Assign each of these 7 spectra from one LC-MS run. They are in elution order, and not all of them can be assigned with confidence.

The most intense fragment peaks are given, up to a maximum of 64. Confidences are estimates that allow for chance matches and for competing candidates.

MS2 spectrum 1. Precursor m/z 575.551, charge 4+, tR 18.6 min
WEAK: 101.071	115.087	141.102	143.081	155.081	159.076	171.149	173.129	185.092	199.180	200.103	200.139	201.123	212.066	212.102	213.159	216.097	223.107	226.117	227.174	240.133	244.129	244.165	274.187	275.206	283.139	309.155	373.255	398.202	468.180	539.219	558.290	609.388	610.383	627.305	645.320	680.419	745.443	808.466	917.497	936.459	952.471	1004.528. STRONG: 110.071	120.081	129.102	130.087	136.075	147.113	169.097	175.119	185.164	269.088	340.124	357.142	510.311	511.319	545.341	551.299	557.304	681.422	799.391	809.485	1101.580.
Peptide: KN[Deamidated]QVSSPGPAASAPSGDSIGAAAKK at M+2 (confidence 0.80); or KNQ[Deamidated]VSSPGPAASAPSGDSIGAAAKK at M+2 (confidence 0.10)
Fragment ions, taking the likeliest candidate: {"imm Q": 101.071, "y1-H2O+": 129.102, "y1-NH3+": 130.087, "y1+": 147.113, "int GAA": 200.103, "b2-H2O+": 226.117, "int PAA": 240.133, "b2+": 244.129, "y2+": 275.206, "int PSGD": 357.142, "int PAASA": 398.202, "y6+": 545.341, "y12++": 551.299, "b5+": 558.290, "b6-H2O+": 627.305, "b6+": 645.320, "y8+": 745.443, "b8+": 799.391, "y10+": 917.497, "y11+": 1004.528, "y12+": 1101.580}

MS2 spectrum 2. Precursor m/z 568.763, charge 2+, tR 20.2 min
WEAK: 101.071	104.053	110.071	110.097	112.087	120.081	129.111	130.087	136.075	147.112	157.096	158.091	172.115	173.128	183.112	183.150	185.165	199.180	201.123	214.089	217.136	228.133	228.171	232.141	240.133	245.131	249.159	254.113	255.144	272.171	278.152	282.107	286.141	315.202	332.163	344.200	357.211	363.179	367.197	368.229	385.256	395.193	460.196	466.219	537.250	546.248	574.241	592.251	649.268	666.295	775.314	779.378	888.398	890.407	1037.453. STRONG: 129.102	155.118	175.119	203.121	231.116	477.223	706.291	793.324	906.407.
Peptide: VMISGGN[Deamidated]NMGR (confidence 0.99)
Modified residues: deamidation on N7
Fragment ions: {"imm M": 104.053, "imm R-NH3": 112.087, "y1-NH3+": 158.091, "int IS-CO": 173.128, "y1+": 175.119, "int IS-H2O": 183.112, "int IS": 201.123, "a2+": 203.121, "int MI-CO": 217.136, "b2+": 231.116, "y2+": 232.141, "int MI": 245.131, "int MIS": 332.163, "b3+": 344.200, "y3+": 363.179, "y4-NH3+": 460.196, "y4+": 477.223, "y5+": 592.251, "y6+": 649.268, "y7+": 706.291, "y8-H2O+": 775.314, "y8+": 793.324, "y9-H2O+": 888.398, "y9+": 906.407, "y10+": 1037.453}

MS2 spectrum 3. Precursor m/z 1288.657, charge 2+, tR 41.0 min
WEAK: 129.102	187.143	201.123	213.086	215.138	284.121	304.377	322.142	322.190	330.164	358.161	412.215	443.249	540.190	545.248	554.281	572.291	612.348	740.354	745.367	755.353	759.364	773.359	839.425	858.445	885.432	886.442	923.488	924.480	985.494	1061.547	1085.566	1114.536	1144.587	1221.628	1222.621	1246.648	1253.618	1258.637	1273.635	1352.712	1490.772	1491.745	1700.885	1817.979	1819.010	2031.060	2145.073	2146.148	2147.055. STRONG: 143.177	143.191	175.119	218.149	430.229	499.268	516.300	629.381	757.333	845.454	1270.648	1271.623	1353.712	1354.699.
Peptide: TIDLEWVQ[Deamidated]VHPTGLVKPDDPDAK at M+2 (confidence 0.90)
Modified residues: deamidation on Q8
Fragment ions: {"y1-H2O+": 129.102, "a2+": 187.143, "y2-NH3+": 201.123, "b2+": 215.138, "y2+": 218.149, "int PDA": 284.121, "b3+": 330.164, "int DLE": 358.161, "y4-H2O+": 412.215, "y4+": 430.229, "b4+": 443.249, "int PDDPD": 540.190, "y5+": 545.248, "b5-H2O+": 554.281, "b5+": 572.291, "b6-H2O+": 740.354, "y7+": 757.333, "b7-H2O+": 839.425, "b15++": 845.454, "y8+": 885.432, "y8+ 13C": 886.442, "b9+": 1085.566, "b10+": 1222.621, "y13+": 1352.712, "y13+ 13C": 1353.712, "b16+": 1817.979, "b19+": 2145.073}

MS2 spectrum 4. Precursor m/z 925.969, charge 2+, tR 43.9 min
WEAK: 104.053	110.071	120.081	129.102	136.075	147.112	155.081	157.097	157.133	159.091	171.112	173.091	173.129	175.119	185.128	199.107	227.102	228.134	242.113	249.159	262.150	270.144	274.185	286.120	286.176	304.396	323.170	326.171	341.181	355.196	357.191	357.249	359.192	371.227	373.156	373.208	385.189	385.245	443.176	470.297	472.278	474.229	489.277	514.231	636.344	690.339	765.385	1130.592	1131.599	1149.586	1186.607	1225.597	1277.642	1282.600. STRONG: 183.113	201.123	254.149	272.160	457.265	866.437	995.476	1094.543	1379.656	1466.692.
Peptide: no confident match

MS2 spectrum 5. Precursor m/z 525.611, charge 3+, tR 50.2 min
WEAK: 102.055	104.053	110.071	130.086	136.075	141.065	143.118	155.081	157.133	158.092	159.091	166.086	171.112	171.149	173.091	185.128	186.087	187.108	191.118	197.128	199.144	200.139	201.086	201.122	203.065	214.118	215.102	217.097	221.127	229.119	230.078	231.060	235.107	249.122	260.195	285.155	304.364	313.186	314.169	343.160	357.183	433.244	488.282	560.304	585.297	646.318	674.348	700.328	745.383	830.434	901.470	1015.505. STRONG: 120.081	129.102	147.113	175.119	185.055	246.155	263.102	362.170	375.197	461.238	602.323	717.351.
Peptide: unassigned

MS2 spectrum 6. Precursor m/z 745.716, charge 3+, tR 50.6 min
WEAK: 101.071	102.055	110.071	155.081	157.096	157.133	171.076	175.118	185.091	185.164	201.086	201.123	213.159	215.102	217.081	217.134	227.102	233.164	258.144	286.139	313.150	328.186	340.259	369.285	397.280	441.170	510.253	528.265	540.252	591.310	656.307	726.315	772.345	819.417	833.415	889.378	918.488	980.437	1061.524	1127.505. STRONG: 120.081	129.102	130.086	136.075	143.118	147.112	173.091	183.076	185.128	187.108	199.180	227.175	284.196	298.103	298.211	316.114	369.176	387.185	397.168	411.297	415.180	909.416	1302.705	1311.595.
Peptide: none found

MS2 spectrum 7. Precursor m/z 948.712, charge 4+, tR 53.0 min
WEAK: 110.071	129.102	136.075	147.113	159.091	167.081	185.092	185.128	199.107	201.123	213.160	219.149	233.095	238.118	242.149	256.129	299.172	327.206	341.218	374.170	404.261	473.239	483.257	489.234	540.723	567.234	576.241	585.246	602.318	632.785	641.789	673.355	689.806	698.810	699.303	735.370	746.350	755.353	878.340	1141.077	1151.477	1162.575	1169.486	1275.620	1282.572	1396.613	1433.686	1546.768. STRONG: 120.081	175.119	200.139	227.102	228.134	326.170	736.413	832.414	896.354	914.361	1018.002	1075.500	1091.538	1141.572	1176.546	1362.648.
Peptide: EM[Oxidation]AEHAAGTPSALNIVFPEVYLASVTGADPSEDTKR at M+2 (confidence 0.90)
Modified residues: oxidation on M2
Fragment ions: {"imm H": 110.071, "imm F": 120.081, "imm Y": 136.075, "int PS-H2O": 167.081, "y1+": 175.119, "int PS": 185.092, "int AL": 185.128, "int TP": 199.107, "int LN-CO": 200.139, "int VT": 201.123, "int IV": 213.160, "int PE": 227.102, "int LN": 228.134, "int GTP-H2O": 238.118, "int GTP": 256.129, "int ALN": 299.172, "int PEV": 326.170, "int LNI": 341.218, "int FPE": 374.170, "y3+": 404.261, "int VFPE": 473.239, "int PSALN": 483.257, "int PEVY": 489.234, "b11-H2O++": 540.723, "b12-H2O++": 576.241, "b12++": 585.246, "int PEVYL": 602.318, "b13-H2O++": 632.785, "b13++": 641.789, "int PEVYLA": 673.355, "b14-H2O++": 689.806, "b14++": 698.810, "b15-H2O++": 746.350, "b15++": 755.353, "y7+": 832.414, "b9-H2O+": 896.354, "b9+": 914.361, "y19++": 1018.002, "y10+": 1075.500, "y20++": 1091.538, "y21++": 1141.077, "y21++ 13C": 1141.572, "b12-H2O+": 1151.477, "b12+": 1169.486, "y11+": 1176.546, "y12+": 1275.620, "b13+": 1282.572, "y13+": 1362.648, "b14+": 1396.613, "y14+": 1433.686, "y15+": 1546.768}

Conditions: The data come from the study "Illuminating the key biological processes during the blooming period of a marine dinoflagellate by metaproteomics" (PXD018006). Sample origin: Prorocentrum donghaiense. Trypsin digestion, Strata-X C18 desalting, high-pH reversed-phase fractionation into 10 fractions, each analysed twice by nano-LC-MS/MS on a Q Exactive HF, data-dependent top-30 acquisition, label-free. Experimental condition: material: cells (field phytoplankton); setting: coastal sea, dinoflagellate bloom area; extract: tryptic peptides, high-pH reversed-phase fraction. For digestion, trypsin was used. Data were collected with HCD fragmentation on Q Exactive HF.